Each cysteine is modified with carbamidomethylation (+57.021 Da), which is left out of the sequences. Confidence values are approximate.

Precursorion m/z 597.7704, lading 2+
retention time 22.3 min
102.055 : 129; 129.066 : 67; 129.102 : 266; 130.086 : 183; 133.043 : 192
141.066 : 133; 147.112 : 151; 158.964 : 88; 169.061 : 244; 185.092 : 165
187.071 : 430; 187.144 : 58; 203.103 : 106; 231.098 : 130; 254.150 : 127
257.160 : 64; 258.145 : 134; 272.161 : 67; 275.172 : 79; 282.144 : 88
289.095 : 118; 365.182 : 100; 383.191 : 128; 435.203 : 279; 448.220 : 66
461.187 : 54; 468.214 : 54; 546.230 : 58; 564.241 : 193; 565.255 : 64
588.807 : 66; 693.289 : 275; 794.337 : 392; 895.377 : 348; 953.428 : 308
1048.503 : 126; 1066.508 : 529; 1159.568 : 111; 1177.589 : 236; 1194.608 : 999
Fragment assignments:
- y1, 147.112
- y2, 275.172
- y3, 435.203
- y4, 564.241
- y5, 693.289
- y6, 794.337
- y7, 895.377
- b2, 187.071
- y1-H2O, 129.102
- y1-NH3, 130.086
- y2-H2O, 257.160
- y2-NH3, 258.145
- y4-H2O, 546.230
- b2-H2O, 169.061
- b3-H2O, 282.144
- b4-H2O, 383.191
- a1, 102.055
- a3, 272.161
- TT-H2O internal, 185.092
- TT internal, 203.103
- TE internal, 231.098
- CQ internal, 289.095
- TTEE internal, 461.187
- immonium C(cam), 133.043
Peptide candidates:
1. EGLTTEECQK	99%
Modified residues: only the fixed ones | Calculated monoisotopic mass: 1193.5234 Da | Mass error: +2.4 ppm | Bonds covered: 8 of 9 | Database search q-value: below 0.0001 | Residues the ladder does not order: E1-G2

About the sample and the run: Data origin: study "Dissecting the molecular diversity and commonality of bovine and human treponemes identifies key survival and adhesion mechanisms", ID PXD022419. Conditions of this sample: material: cell pellet. Enzyme: trypsin. Measured on Q Exactive.